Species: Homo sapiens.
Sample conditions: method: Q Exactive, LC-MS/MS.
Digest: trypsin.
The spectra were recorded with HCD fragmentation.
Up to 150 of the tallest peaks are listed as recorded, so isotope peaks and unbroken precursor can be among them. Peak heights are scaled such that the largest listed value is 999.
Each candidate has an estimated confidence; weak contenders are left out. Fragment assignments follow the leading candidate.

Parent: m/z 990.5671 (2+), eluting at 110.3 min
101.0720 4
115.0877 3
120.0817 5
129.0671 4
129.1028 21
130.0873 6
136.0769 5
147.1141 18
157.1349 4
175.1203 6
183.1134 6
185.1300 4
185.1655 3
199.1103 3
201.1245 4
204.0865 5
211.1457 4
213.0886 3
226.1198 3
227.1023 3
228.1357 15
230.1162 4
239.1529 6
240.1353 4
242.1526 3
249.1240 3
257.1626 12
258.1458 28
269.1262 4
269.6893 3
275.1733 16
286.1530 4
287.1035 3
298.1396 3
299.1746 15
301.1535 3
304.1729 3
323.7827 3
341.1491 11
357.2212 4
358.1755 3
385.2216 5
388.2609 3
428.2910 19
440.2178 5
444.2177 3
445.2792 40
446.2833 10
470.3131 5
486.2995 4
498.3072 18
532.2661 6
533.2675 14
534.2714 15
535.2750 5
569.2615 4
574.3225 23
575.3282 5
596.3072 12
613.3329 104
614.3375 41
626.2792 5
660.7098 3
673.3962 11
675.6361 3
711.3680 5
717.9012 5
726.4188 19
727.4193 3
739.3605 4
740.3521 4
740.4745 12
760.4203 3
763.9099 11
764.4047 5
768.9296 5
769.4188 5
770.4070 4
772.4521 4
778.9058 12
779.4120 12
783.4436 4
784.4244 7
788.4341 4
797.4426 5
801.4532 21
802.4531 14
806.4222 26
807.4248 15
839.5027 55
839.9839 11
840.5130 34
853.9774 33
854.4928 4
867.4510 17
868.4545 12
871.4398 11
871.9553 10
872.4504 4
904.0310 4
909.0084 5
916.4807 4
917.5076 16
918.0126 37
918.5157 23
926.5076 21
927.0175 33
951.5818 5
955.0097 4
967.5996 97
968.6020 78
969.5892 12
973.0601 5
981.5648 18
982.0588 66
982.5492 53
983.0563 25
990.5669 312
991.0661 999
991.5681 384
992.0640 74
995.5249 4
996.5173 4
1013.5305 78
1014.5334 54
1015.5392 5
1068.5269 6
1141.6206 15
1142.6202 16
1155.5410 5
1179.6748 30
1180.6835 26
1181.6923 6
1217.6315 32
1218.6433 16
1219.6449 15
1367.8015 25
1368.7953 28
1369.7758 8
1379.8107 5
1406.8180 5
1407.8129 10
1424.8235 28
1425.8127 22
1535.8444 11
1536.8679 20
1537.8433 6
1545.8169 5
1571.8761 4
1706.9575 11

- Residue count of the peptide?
  17 residues long.

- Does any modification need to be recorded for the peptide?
  No modification to report.

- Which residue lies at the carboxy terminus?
  Lysine [K].

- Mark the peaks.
  147.11 -> y1; 275.17 -> y2; 388.26 -> y3; 445.28 -> y4; 574.32 -> y5; 673.40 -> y6; 801.45 -> y7; 916.48 -> y8; 1013.53 -> y9; 1141.62 -> y10; 1367.80 -> y12; 286.15 -> b2; 385.22 -> b3; 498.31 -> b4; 613.33 -> b5; 726.42 -> b6; 839.50 -> b7; 967.60 -> b8; 1179.67 -> b10; 1406.82 -> b12; 1535.84 -> b13; 917.51 -> b16(2+); 129.10 -> y1-H2O; 130.09 -> y1-NH3; 257.16 -> y2-H2O; 258.15 -> y2-NH3; 783.44 -> y7-H2O; 784.42 -> y7-NH3; 995.52 -> y9-H2O; 996.52 -> y9-NH3; 269.13 -> b2-NH3; 596.31 -> b5-NH3; 788.43 -> b14-NH3(2+); 909.01 -> b16-NH3(2+); 357.22 -> a3; 470.31 -> a4; 981.56 -> parent-H2O(2+); 982.06 -> parent-NH3(2+); 990.57 -> parent(2+); 213.09 -> internal PD; 228.14 -> internal QV; 242.15 -> internal IQ; 299.17 -> internal GIQ; 341.15 -> internal PDQ; 440.22 -> internal PDQV; 569.26 -> internal PDQVE; 626.28 -> internal PDQVEG; 101.07 -> imm(Q); 446.28 -> y4 13C; 575.33 -> y5 13C; 614.34 -> b5 13C; 727.42 -> b6 13C; 802.45 -> y7 13C; 840.51 -> b7 13C; 968.60 -> b8 13C; 1014.53 -> y9 13C; 1015.54 -> y9 13C2; 1142.62 -> y10 13C; 1180.68 -> b10 13C; 1181.69 -> b10 13C2; 1368.80 -> y12 13C

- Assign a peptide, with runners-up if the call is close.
  REVIDLLKPDQVEGIQK
Match probability: 99%

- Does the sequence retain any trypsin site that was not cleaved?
  Uncut after R1; total 1.

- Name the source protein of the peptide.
  Kinectin (KTN1, Q86UP2), residues 249 to 265.

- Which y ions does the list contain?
  y1, y2, y3, y4, y5, y6, y7, y8, y9, y10 and y12.

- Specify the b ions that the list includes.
  b2, b3, b4, b5, b6, b7, b8, b10, b12, b13 and b16.